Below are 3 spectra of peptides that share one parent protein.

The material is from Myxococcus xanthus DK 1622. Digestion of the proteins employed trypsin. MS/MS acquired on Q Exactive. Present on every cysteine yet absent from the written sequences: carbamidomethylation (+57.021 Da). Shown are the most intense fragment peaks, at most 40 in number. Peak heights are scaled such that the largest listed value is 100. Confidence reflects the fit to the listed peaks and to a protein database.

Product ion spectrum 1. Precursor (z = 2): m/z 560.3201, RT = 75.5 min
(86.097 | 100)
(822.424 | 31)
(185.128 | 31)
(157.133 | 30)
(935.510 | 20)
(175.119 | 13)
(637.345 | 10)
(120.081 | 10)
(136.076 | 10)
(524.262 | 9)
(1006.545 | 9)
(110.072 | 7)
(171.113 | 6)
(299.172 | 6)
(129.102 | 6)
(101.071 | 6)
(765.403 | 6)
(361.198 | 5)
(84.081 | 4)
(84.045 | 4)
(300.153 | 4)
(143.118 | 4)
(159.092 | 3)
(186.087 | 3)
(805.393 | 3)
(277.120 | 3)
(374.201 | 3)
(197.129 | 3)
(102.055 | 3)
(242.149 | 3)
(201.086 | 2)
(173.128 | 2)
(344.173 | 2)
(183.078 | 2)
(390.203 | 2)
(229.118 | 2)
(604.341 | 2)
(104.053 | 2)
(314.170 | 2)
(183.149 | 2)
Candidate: LALGQLYWR
P(correct): 0.99
Fragment assignments: 84.045 is Imm-Q-NH3; 86.097 is Imm-L/I; 101.071 is Imm-Q; 136.076 is Imm-Y; 143.118 is internal-LG-CO; 157.133 is a2; 159.092 is Imm-W; 171.113 is internal-LG; 175.119 is y1; 185.128 is b2; 186.087 is internal-GQ; 242.149 is internal-QL; 299.172 is internal-LGQ; 344.173 is y2-NH3; 361.198 is y2; 524.262 is y3; 637.345 is y4; 765.403 is y5; 805.393 is y6-NH3; 822.424 is y6; 935.510 is y7; 1006.545 is y8

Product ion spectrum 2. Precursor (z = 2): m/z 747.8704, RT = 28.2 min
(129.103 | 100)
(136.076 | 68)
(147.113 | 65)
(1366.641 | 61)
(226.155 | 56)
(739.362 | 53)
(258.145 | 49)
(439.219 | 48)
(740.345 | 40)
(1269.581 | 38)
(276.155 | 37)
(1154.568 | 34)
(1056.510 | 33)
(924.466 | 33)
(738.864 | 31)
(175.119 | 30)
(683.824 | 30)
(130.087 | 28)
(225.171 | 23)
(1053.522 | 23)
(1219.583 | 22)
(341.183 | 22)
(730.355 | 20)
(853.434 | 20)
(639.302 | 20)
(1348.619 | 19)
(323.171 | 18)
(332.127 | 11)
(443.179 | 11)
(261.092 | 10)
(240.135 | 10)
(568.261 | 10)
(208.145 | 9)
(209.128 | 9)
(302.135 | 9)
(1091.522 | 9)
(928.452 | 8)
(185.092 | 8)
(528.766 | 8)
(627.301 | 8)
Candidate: KPDTEALTAEYEK
P(correct): 0.99
Fragment assignments: 129.103 is y1-H2O; 130.087 is y1-NH3; 136.076 is Imm-Y; 147.113 is y1; 208.145 is b2-H2O; 209.128 is b2-NH3; 226.155 is b2; 258.145 is y2-H2O; 276.155 is y2; 302.135 is internal-TEA; 323.171 is b3-H2O; 341.183 is b3; 439.219 is y3; 443.179 is internal-PDTE; 528.766 is b10++; 568.261 is y4; 627.301 is internal-PDTEAL; 639.302 is y5; 683.824 is y12++; 738.864 is prec-H2O++; 739.362 is prec-NH3++; 740.345 is y6; 853.434 is y7; 924.466 is y8; 1053.522 is y9; 1056.510 is b10; 1154.568 is y10; 1219.583 is b11; 1269.581 is y11; 1348.619 is b12; 1366.641 is y12

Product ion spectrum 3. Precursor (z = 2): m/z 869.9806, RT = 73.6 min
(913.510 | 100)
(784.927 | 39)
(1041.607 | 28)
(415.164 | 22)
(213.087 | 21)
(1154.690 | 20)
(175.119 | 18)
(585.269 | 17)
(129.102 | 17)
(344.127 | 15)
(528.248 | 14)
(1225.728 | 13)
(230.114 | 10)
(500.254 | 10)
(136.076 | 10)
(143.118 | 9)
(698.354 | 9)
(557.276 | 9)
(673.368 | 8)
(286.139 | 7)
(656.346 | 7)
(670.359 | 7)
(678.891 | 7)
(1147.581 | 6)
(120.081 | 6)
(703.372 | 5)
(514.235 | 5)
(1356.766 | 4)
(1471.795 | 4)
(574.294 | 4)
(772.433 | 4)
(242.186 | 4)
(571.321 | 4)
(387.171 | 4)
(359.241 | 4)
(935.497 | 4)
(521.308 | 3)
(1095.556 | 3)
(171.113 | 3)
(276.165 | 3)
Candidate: GLPDMALKPLTQAVER
P(correct): 0.99
Fragment assignments: 143.118 is a2; 171.113 is b2; 175.119 is y1; 213.087 is internal-PD; 230.114 is internal-TQ; 242.186 is internal-LK; 344.127 is internal-PDM; 415.164 is internal-PDMA; 514.235 is b5; 521.308 is y9++; 528.248 is internal-PDMAL; 557.276 is a6; 585.269 is b6; 656.346 is internal-PDMALK; 670.359 is a7; 678.891 is y12++; 698.354 is b7; 703.372 is y6; 784.927 is y14++; 913.510 is y8; 1041.607 is y9; 1154.690 is y10; 1225.728 is y11; 1356.766 is y12; 1471.795 is y13

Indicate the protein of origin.
TPR domain protein (MXAN_1948, Q1DAY7).

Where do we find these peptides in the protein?
KPDTEALTAEYEK (621-633), LALGQLYWR (1070-1078), GLPDMALKPLTQAVER (1113-1128).

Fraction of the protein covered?
That is 38 of 1426 residues, so 3%.